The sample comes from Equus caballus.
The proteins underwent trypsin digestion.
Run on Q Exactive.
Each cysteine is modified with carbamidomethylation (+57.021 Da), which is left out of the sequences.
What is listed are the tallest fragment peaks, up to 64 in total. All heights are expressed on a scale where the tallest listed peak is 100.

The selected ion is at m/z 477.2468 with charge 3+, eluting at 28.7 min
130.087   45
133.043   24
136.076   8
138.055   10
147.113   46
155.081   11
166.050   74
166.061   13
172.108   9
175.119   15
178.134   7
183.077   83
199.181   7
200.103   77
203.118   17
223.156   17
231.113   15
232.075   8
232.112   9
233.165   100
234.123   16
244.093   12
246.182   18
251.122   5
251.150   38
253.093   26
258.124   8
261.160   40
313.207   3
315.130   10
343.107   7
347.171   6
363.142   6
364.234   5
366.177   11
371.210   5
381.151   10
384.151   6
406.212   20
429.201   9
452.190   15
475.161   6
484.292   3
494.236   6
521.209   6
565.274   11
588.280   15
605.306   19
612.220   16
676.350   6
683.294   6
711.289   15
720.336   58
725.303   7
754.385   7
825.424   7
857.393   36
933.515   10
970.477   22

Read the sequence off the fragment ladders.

A precursor at m/z 477.2468 with charge 3+ means a neutral mass of 1428.719 Da.

The y series is read from the C-terminus and starts from water plus a proton (19.018):
y1 147.113: +128.095 = K
y2 246.182: +99.069 = V
y3 406.212: +160.030 = C(+57.02)
y5 605.306: +199.094 = a gap that could be A + Q
y6 720.336: +115.030 = D
y7 857.393: +137.057 = H
y8 970.477: +113.084 = L/I
Interval from the last y ion to the full peptide (MH+): 459.25 = an open gap

With a proton (1.007) as the starting point, the b ladder from the N-terminus reads:
b2 200.103: +199.096 = a gap that could be A + Q
b3 347.171: +147.068 = F
b ion 825.424: +478.253 = an open gap

Across the two ladders, b 347.171 to the complement of y 970.477: 113.09 = L/I

From these steps alone: [199.096]FLLHD[199.094]CVK. I and L are not distinguished.

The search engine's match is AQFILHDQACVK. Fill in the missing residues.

- AQ: calculated 199.096, observed 199.096
- QA: calculated 199.096, observed 199.094
Total: 1428.718 Da calculated, 1428.719 Da from the precursor.

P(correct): 99%
Identified fragments:
| m/z | ion |
|---|---|
| 130.087 | y1-NH3 |
| 133.043 | imm C(cam) |
| 147.113 | y1 |
| 172.108 | a2 |
| 183.077 | b2-NH3 |
| 200.103 | b2 |
| 223.156 | internal LH-CO |
| 232.075 | internal AC |
| 233.165 | internal FI-CO |
| 244.093 | internal DQ |
| 246.182 | y2 |
| 251.150 | internal LH |
| 253.093 | internal HD |
| 261.160 | internal FI |
| 315.130 | internal DQA |
| 347.171 | b3 |
| 364.234 | internal ILH |
| 366.177 | internal LHD |
| 381.151 | internal HDQ |
| 406.212 | y3 |
| 429.201 | y7++ |
| 452.190 | internal HDQA |
| 475.161 | internal DQAC |
| 494.236 | internal LHDQ |
| 588.280 | y5-NH3 |
| 605.306 | y5 |
| 720.336 | y6 |
| 825.424 | b7 |
| 857.393 | y7 |
| 970.477 | y8 |